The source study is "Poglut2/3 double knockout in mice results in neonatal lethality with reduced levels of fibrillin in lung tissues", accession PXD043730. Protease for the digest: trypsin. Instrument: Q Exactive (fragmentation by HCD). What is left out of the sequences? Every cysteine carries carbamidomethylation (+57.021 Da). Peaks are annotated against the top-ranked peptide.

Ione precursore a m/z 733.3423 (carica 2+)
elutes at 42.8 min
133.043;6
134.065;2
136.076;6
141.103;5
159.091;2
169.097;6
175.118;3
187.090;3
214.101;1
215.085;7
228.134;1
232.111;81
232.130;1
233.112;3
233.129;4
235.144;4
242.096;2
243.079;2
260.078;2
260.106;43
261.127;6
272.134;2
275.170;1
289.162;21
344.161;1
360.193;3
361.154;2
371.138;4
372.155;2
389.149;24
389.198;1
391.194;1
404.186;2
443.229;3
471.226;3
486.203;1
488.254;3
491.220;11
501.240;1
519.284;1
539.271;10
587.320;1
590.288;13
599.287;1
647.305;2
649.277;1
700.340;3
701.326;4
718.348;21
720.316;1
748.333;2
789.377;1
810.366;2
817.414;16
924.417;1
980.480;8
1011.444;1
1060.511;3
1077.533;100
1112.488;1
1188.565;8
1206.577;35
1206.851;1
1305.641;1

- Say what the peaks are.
  175.118	y1
289.162	y2
404.186	y3
491.220	y4
590.288	y5
718.348	y6
817.414	y7
980.480	y8
1077.533	y9
539.271	y9(2+)
1206.577	y10
1305.641	y11
260.106	b2
389.149	b3
486.203	b4
748.333	b6
272.134	y2-NH3
700.340	y6-H2O
701.326	y6-NH3
1060.511	y9-NH3
1188.565	y10-H2O
242.096	b2-H2O
371.138	b3-H2O
133.043	a1
232.111	a2
361.154	a3
228.134	VQ internal
360.193	PYV internal
488.254	PYVQ internal
587.320	PYVQV internal
136.076	imm Y
233.112	a2 isotope

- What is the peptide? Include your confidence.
  CVEPYVQVSDNR - high

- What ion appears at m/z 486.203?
  The m/z 486.203 peak is b4, meaning the first 4 residues (CVEP), charge 1+.

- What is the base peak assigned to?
  The identity of the m/z 1077.533 peak is y9: the last 9 residues (PYVQVSDNR), charge 1+.

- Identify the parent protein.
  EGF-containing fibulin-like extracellular matrix protein 2 (Efemp2, Q9WVJ9), residues 315 to 326.

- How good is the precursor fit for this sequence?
  From the calculated m/z, 733.3406, an error of +2.3 ppm follows.